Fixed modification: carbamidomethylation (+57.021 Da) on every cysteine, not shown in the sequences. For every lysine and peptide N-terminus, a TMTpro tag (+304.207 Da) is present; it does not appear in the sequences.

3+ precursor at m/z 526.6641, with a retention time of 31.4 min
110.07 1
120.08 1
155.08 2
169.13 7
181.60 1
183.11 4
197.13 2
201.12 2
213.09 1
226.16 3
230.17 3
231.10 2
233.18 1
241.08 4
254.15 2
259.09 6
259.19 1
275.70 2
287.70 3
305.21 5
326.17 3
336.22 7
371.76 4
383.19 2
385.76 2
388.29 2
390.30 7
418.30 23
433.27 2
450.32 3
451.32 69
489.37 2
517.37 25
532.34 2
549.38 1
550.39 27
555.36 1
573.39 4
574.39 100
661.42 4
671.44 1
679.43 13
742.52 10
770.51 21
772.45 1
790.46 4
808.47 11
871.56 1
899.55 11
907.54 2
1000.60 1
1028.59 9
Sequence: LVGPVEEVK
Posterior probability: 99%
Error: +1.2 ppm
Bond coverage: 8 of 8
Order not shown by the fragments: none
Annotation:
  155.08 int GP
  169.13 int PV-CO
  197.13 int PV
  231.10 int EE-CO
  241.08 int EE-H2O
  254.15 int VGP
  259.09 int EE
  275.70 y2^2
  305.21 whole tag
  326.17 int PVE
  383.19 int GPVE
  390.30 a1
  418.30 b1
  451.32 y1
  489.37 a2
  517.37 b2
  550.39 y2
  574.39 b3
  661.42 y3-H2O
  671.44 b4
  679.43 y3
  742.52 a5
  770.51 b5
  790.46 y4-H2O
  808.47 y4
  871.56 a6
  899.55 b6
  907.54 y5
  1000.60 a7
  1028.59 b7

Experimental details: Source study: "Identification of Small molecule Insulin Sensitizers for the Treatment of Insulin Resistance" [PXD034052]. This one is from Mus musculus. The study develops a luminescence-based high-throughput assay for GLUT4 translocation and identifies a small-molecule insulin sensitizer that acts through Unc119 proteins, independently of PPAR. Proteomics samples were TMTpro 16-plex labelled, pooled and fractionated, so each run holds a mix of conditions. Sample conditions: multiplex: pooled TMTpro-16plex channels of mixed experimental conditions. Protein digestion was performed with trypsin. Measured on Orbitrap Eclipse (HCD).